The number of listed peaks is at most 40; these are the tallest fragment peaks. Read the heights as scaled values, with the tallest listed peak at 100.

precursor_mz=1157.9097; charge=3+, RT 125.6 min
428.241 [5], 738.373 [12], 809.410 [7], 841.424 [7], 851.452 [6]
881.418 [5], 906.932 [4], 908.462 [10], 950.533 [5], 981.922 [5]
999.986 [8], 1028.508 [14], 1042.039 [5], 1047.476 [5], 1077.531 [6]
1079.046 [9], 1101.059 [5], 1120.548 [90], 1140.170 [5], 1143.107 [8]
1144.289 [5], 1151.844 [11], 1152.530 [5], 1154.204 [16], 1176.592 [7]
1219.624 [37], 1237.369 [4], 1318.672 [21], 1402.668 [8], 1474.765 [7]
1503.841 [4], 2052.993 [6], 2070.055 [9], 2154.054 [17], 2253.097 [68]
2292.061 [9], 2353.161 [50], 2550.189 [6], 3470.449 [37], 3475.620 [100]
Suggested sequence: ALQDPNVAAFM(+15.99)VEPIQGEAGVVVPDPGYLM(+15.99)GVR
Reliability: probable, 90%
PTMs: oxidation on M11 and oxidation on M30; Elemental formula: C154H243N39O48S2; Calculated monoisotopic mass: 3470.7214 Da; Precursor mass error: -4.1 ppm; Share of listed intensity explained: 44%; Bonds covered: 8 of 32; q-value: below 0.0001; Measured neutral mass: 3470.707 Da; Order not shown by the fragments: A1-V7, A9-E13, P14-A19, G20-V21, P24-D25, P26-R33
What each peak is:
b7	738.373
b8	809.410
y8	908.462
y10	1120.548
y11	1219.624
y12	1318.672
b13	1402.668
y14	1474.765
y20	2070.055
b21	2154.054
b22	2253.097

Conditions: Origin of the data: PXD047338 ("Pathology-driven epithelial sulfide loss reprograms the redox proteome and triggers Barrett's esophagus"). Organism(s): Homo sapiens. Sample conditions: material: esophageal biopsy. The digesting enzyme was trypsin. Acquisition instrument: timsTOF Pro 2.